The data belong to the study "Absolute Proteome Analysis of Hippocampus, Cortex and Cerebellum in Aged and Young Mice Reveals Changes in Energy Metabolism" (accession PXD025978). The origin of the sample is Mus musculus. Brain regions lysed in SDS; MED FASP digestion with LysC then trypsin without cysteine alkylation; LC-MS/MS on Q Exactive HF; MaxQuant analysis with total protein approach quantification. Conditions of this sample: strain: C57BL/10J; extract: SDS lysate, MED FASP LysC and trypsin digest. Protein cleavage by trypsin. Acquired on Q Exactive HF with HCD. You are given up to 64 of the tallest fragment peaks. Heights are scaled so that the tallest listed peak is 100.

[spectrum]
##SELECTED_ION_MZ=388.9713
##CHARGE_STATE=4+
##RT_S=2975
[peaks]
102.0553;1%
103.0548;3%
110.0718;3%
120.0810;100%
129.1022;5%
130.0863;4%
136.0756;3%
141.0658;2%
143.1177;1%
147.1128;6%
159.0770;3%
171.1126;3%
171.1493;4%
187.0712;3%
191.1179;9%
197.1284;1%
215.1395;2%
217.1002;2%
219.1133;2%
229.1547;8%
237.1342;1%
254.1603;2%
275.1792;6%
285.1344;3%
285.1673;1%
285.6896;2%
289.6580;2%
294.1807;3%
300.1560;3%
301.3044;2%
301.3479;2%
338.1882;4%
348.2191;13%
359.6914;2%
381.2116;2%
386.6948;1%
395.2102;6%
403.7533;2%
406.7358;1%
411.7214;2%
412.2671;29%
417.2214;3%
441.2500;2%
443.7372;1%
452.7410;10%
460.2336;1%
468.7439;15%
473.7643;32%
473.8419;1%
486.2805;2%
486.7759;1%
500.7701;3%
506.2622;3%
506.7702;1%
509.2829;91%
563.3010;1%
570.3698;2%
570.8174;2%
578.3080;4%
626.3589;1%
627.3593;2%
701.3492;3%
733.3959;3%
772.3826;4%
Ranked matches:
* LGELCVDPRPAVRK, probability 90%
Formula: C67H117N21O19S
Precursor mass error: +0.4 ppm
Organism: Mus musculus
Identified fragments:
102.06 immonium E
129.10 y_1-H2O
130.09 y_1-NH3
143.12 a_2
147.11 y_1
171.11 b_2
275.18 y_7+++
285.69 y_5++
300.16 b_3
403.75 y_7-NH3++
412.27 y_7++
570.37 y_5
570.82 y_10++
627.36 y_11++